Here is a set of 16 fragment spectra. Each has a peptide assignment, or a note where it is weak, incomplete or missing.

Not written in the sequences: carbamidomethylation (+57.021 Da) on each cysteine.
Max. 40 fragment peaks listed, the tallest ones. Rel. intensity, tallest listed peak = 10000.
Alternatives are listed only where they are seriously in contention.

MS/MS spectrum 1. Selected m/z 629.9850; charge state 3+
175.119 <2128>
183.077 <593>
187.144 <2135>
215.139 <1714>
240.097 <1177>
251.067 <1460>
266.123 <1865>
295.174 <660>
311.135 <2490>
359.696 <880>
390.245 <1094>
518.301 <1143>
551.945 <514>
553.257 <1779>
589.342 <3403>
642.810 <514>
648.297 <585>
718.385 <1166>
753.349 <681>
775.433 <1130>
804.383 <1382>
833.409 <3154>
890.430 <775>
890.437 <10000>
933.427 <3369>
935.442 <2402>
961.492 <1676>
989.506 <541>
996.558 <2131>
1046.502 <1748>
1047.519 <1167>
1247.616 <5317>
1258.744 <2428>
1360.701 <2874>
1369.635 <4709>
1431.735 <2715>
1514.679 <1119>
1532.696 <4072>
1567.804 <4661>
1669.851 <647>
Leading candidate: EAQQALGSAAADATEAK(me)NK, probability 0.30; or EAQQALGSAAADATE(me)AKNK, probability 0.05
Positional isomers that this scan does not fully resolve.
Assigned peaks (first sequence):
183.077 b2-H2O
311.135 b3-H2O
775.433 y7
961.492 y9
1247.616 y13
1360.701 y14
1431.735 y15
1669.851 y17-H2O

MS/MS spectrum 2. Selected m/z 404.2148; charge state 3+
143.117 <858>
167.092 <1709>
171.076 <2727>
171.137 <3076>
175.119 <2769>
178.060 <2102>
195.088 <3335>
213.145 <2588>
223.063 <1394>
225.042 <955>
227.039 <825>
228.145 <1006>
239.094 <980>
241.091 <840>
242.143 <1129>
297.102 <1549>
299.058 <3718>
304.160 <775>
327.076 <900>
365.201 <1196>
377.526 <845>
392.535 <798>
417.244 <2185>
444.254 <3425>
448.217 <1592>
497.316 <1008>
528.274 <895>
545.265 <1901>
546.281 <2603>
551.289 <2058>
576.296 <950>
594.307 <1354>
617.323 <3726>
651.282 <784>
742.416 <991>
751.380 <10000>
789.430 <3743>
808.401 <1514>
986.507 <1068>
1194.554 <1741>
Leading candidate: ARHTQAELQ(deam)R, probability 0.99
PTMs: deamidation on Q9
Share of listed intensity explained: 22%
Backbone bonds with an ion: 7 of 9
Assigned peaks:
175.119 y1
228.145 b2
304.160 y2
365.201 b3
417.244 y3
528.274 y4-H2O
546.281 y4
576.296 b5-H2O
594.307 b5
617.323 y5

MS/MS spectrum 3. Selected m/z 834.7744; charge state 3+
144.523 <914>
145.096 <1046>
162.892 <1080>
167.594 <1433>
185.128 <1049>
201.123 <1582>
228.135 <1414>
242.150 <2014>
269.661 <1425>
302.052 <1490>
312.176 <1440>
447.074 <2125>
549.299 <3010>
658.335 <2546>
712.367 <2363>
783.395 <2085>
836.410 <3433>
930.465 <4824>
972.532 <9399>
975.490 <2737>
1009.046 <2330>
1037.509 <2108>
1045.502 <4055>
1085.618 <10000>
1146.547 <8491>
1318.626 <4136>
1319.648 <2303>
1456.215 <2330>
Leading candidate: VK(me)VEPLYELVTATDFAYSSTVR, probability 0.25; or VKVEPLYE(me)LVTATDFAYSSTVR, probability 0.05; or VKVE(me)PLYELVTATDFAYSSTVR, probability 0.05
Positional isomers that this scan does not fully resolve.
Assigned peaks (first sequence):
201.123 internal-VT
549.299 y5
712.367 y6
783.395 y7
930.465 y8
972.532 b8
1045.502 y9
1085.618 b9
1146.547 y10
1318.626 y12

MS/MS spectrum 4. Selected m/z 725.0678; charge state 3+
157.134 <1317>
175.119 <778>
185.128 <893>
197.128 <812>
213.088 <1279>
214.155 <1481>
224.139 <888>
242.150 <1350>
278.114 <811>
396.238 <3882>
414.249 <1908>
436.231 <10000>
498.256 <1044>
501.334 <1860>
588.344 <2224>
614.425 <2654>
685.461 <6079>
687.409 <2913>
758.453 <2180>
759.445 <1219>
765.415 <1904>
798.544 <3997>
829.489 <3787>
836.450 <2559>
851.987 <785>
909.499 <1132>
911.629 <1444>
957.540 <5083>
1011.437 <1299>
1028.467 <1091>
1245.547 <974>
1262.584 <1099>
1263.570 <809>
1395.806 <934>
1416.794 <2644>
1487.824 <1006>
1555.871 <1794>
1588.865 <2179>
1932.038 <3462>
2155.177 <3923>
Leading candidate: QLYNVEATSYALLALLQLK and a sodium ion in place of a proton (+21.982 Da), position not fixed by the fragments, probability 0.40
Assigned peaks:
214.155 a2
224.139 b2-H2O
242.150 b2
501.334 y4
614.425 y5
685.461 y6
798.544 y7
911.629 y8
1011.437 b9-NH3
1028.467 b9
1245.547 b11-NH3
1555.871 y14
1932.038 y17

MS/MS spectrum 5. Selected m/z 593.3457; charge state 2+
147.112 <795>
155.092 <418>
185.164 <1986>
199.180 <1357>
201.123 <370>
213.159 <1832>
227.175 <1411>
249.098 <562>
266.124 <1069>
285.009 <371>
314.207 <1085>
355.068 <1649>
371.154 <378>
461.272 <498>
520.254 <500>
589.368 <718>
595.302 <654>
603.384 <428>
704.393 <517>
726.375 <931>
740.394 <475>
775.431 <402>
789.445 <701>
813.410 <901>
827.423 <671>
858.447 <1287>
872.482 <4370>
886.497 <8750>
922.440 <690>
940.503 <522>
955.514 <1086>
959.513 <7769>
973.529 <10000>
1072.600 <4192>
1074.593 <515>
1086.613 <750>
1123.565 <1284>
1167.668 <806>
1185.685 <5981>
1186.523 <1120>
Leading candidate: no reliable match

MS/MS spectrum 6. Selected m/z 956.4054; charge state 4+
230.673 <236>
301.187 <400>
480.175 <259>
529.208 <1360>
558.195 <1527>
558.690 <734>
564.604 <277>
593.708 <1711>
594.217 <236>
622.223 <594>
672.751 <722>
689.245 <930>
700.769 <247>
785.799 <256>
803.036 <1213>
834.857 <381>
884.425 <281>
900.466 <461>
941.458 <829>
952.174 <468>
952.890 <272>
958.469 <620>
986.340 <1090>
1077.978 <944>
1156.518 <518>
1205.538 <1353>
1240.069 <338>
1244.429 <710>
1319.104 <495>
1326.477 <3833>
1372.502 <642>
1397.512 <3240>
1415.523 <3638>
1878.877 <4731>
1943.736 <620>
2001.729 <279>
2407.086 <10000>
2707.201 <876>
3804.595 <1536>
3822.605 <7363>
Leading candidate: CRPCDCHEAGTAPGVCDPLTGQCYCKENVQGPK with an M+1 precursor, probability 0.80; or CRPCDCHEAGTAPGVCDPLTGQCYCKEN(deam)VQGPK, probability 0.05
Deamidation and a 13C precursor both add about 1 Da.
Assigned peaks (first sequence):
301.187 y3
529.208 internal-PGVCD
558.195 b8²⁺
593.708 b9²⁺
622.223 b10²⁺
672.751 b11²⁺
689.245 b5
803.036 y21³⁺
986.340 b7
1326.477 b11-H2O
1397.512 b12-H2O
1415.523 b12
1878.877 y16
1943.736 b17
2407.086 y21
2707.201 y25

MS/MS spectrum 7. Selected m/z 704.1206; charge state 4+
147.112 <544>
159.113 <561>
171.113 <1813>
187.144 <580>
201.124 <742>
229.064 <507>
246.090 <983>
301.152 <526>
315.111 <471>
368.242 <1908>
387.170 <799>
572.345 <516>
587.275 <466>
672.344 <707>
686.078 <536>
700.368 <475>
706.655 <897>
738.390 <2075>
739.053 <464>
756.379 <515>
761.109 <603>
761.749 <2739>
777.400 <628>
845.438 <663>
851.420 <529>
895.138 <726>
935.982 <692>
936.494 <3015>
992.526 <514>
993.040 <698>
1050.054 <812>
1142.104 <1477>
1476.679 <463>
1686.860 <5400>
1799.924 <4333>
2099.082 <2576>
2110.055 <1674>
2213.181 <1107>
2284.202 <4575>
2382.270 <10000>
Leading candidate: MNSVVALDLAISKETDAFQPHK(me)QTR, probability 0.15; or MNSVVALDLAISK(me)ETDAFQPHKQTR, probability 0.15
Positional isomers that this scan does not fully resolve.
Assigned peaks (first sequence):
171.113 internal-VA
201.124 internal-IS
229.064 b2-NH3
246.090 b2
301.152 internal-NSV
315.111 b3-H2O
700.368 y18³⁺
761.749 y20³⁺
935.982 y16²⁺
992.526 y17²⁺
1050.054 y18²⁺
1142.104 y20²⁺
1686.860 y14
1799.924 y15
2099.082 y18
2382.270 y21

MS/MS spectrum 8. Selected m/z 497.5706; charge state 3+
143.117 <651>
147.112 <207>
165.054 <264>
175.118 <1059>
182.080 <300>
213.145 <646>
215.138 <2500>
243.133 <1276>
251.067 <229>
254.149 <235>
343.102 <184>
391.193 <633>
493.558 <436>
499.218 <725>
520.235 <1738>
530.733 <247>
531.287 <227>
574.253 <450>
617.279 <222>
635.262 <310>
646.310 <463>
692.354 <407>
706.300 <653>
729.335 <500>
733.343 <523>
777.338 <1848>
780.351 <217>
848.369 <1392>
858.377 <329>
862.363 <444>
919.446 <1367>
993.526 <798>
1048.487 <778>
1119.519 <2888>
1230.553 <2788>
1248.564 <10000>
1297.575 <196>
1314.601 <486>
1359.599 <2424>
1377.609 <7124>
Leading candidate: LEEAEK(me)AADESER, probability 0.90
PTMs: methylation on K6
Share of listed intensity explained: 78%
Backbone bonds with an ion: 11 of 12
Assigned peaks:
175.118 y1
215.138 a2
243.133 b2
391.193 y3
520.235 y4
635.262 y5
706.300 y6
777.338 y7
919.446 y8
1048.487 y9
1119.519 y10
1230.553 y11-H2O
1248.564 y11
1359.599 y12-H2O
1377.609 y12

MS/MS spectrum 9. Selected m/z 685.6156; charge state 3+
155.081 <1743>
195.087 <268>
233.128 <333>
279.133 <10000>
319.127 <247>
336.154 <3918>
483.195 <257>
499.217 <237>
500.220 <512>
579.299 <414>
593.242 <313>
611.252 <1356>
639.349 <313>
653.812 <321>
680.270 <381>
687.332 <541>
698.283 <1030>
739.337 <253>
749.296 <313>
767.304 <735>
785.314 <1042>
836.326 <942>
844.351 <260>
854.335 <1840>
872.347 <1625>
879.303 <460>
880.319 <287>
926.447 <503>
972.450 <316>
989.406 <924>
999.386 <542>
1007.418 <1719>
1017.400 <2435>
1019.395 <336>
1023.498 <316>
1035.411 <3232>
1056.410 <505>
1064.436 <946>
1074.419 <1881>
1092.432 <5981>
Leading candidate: no peptide assigned

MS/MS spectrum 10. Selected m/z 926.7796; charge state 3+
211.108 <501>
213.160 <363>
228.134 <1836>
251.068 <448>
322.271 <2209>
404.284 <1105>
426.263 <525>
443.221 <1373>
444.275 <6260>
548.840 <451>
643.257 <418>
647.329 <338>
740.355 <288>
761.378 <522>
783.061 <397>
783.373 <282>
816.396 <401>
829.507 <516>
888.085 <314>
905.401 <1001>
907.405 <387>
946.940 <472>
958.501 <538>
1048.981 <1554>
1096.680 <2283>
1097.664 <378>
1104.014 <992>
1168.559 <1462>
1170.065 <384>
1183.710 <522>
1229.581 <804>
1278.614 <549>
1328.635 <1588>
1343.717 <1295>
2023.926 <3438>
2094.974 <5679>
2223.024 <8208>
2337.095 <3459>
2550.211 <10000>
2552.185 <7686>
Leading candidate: VQSQLQAMQENVERWQ(deam)GQYEGLR, probability 0.40; or VQSQLQAMQENVERWQGQ(deam)YEGLR, probability 0.40
Positional isomers that this scan does not fully resolve.
Assigned peaks (first sequence):
211.108 b2-NH3
228.134 b2
443.221 b4
647.329 y10²⁺
761.378 y12²⁺
946.940 y15²⁺
1168.559 y19²⁺
2023.926 y16
2094.974 y17
2223.024 y18

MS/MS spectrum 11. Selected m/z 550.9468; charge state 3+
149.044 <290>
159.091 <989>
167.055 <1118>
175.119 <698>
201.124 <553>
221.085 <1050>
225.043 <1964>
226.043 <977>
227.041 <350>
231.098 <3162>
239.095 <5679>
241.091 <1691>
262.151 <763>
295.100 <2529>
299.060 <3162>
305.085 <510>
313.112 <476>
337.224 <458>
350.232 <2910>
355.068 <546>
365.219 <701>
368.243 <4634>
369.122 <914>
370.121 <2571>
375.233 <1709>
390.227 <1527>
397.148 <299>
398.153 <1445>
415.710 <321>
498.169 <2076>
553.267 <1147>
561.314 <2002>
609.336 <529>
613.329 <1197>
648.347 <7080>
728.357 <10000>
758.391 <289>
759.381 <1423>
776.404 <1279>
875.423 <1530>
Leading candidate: LRDLDDFQSWLSR, probability 0.99
PTMs: none
Share of listed intensity explained: 40%
Backbone bonds with an ion: 8 of 12
Assigned peaks:
159.091 imm(W)
175.119 y1
262.151 y2
375.233 y3
561.314 y4
613.329 b5
648.347 y5
728.357 b6
758.391 y6-H2O
759.381 y6-NH3
776.404 y6
875.423 b7

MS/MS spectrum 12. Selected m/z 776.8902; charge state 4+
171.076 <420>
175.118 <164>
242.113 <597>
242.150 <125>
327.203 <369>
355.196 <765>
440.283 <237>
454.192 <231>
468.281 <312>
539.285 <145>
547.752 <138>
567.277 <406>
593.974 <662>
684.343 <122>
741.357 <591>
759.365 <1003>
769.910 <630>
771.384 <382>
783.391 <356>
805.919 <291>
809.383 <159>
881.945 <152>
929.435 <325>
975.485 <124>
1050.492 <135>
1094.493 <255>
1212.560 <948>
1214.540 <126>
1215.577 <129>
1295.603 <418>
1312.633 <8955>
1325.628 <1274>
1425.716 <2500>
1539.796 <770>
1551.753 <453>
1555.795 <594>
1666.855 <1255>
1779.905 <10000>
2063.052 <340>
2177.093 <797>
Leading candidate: GPTGIEGFP(ox)GP(ox)P(ox)GLP(ox)GAIIP(ox)GQTGNRGPP(ox)GSR, probability 0.25; or GPTGIEGFP(ox)GP(ox)P(ox)GLP(ox)GAIIPGQTGNRGP(ox)P(ox)GSR, probability 0.15
Positional isomers that this scan does not fully resolve.
Assigned peaks (first sequence):
171.076 internal-P(ox)G
175.118 y1
242.113 internal-P(ox)GA
242.150 internal-GAI
355.196 internal-LP(ox)GA
454.192 internal-P(ox)GP(ox)P(ox)G
468.281 internal-P(ox)GAII
567.277 internal-P(ox)GP(ox)P(ox)GL
593.974 y18³⁺
741.357 b8-H2O
759.365 b8
769.910 y15²⁺
881.945 y18-NH3²⁺
929.435 b10
1212.560 b13
1295.603 y13-NH3
1312.633 y13
1325.628 b14
1425.716 y14
1666.855 y17
1779.905 y18
2063.052 y21

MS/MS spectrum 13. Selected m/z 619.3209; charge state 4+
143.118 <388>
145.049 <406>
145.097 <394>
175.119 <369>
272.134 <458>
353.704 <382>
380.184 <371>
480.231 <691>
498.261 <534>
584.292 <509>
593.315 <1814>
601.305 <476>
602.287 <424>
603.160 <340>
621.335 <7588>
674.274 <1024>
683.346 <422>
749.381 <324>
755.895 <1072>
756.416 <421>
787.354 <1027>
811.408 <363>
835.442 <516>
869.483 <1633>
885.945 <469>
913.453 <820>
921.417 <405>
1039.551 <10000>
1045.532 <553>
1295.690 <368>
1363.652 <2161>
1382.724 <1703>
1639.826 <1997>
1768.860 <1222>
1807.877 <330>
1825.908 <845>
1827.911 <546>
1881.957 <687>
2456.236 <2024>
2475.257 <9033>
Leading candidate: no reliable match

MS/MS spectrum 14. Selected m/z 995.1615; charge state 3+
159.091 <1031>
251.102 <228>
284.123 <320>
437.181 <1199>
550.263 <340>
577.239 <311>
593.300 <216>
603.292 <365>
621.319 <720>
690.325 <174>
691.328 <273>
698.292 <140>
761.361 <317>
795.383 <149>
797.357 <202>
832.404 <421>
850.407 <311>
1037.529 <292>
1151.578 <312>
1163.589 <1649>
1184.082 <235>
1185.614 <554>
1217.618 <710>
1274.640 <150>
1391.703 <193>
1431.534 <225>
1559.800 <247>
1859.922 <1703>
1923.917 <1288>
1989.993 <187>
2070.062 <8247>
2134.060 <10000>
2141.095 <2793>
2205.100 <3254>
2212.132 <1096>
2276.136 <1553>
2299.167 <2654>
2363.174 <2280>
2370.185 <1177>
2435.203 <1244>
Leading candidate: none found

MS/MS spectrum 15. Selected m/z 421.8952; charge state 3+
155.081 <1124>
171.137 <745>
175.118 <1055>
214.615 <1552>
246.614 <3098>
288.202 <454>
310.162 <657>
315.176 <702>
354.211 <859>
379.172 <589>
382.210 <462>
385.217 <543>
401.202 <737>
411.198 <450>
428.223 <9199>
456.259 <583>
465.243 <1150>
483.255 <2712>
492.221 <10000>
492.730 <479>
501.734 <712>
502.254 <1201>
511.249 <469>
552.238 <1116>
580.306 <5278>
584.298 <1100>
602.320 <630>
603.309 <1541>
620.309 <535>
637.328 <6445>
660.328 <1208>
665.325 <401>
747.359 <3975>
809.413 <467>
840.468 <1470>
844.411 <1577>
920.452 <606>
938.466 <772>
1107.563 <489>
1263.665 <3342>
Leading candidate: QIWLGLFDDR with an M+1 precursor, probability 0.85
PTMs: none
Share of listed intensity explained: 22%
Backbone bonds with an ion: 5 of 9
Assigned peaks:
175.118 y1
411.198 b3-NH3
428.223 b3
502.254 y8-H2O²⁺
511.249 y8²⁺
552.238 y4
665.325 y5
840.468 b7-H2O

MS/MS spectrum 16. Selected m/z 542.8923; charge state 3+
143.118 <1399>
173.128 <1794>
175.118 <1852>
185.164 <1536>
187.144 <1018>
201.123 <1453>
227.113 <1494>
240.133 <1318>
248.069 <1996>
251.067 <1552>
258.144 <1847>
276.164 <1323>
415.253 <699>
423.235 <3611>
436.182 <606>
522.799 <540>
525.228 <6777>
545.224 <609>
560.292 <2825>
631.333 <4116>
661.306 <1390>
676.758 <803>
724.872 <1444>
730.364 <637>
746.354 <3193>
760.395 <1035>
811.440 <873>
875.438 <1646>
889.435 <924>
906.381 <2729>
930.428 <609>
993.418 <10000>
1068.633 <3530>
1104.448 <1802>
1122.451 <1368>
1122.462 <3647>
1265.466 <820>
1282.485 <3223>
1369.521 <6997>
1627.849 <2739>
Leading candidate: SGLSCESCDAHFTR, probability 0.99
PTMs: only the fixed ones
Share of listed intensity explained: 63%
Backbone bonds with an ion: 11 of 13
Assigned peaks:
173.128 internal-LS-CO
175.118 y1
201.123 internal-LS
240.133 b3-H2O
248.069 internal-SC
258.144 b3
276.164 y2
423.235 y3
560.292 y4
631.333 y5
676.758 y11-NH3²⁺
746.354 y6
906.381 y7
993.418 y8
1104.448 y9-H2O
1122.462 y9
1265.466 y10-NH3
1282.485 y10
1369.521 y11

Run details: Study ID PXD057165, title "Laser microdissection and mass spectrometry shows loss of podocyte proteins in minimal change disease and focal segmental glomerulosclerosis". Sampled organism(s): Homo sapiens. Enzyme used for proteolysis: trypsin. Instrument for these spectra: Q Exactive.